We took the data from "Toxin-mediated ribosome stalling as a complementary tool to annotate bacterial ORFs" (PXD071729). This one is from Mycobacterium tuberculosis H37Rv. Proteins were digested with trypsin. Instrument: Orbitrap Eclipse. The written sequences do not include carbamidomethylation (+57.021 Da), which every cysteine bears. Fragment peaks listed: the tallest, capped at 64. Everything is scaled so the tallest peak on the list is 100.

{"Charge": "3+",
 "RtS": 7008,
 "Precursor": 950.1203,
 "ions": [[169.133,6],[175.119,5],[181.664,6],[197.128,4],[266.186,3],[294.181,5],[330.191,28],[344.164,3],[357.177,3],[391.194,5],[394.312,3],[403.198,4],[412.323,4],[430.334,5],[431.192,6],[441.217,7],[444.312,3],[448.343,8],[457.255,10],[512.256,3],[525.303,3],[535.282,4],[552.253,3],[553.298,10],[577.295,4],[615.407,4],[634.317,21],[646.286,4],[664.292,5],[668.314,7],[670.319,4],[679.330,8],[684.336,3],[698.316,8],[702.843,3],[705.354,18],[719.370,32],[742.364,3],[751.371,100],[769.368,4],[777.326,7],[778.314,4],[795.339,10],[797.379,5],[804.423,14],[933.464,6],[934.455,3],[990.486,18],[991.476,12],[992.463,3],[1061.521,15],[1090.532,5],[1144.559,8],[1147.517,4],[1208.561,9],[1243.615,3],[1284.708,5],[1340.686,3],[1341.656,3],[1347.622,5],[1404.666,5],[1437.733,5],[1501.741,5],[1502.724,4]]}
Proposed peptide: EYGVSQMPVVGAEPPVM(ox)AGEVAGSVSER
ID confidence: 0.99
Modified residues: oxidation on M17
Precursor mass error: -1.0 ppm
Cleavages seen: 15 of 27
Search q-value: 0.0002
Protein's organism: Mycobacterium tuberculosis
Precursor neutral mass: 2847.339 Da
Residues the ladder does not order: E1-Q6, P8-V10, G11-E13, P15-V16, S24-V25, S26-E27
Interpreted peaks: 175.12 (y1) | 391.19 (y3) | 577.30 (y5) | 634.32 (y6) | 705.35 (y7) | 804.42 (y8) | 933.46 (y9) | 990.49 (y10) | 1061.52 (y11) | 1208.56 (y12) | 1404.67 (y14) | 702.84 (y14++) | 1501.74 (y15) | 751.37 (y15++) | 664.29 (b6) | 795.34 (b7) | 1090.53 (b10) | 1347.62 (b13) | 1144.56 (y12-CH4SO) | 1340.69 (y14-CH4SO) | 1437.73 (y15-CH4SO) | 719.37 (y15-CH4SO++) | 742.36 (y15-H2O++) | 431.19 (b4-H2O) | 646.29 (b6-H2O) | 777.33 (b7-H2O) | 778.31 (b7-NH3) | 169.13 (int. PV-CO) | 197.13 (int. PV) | 294.18 (int. PPV) | 344.16 (int. PVM(ox)) | 357.18 (int. VGAE) | 441.22 (int. PPVM(ox)) | 512.26 (int. PPVM(ox)A) | 553.30 (int. PVVGAE)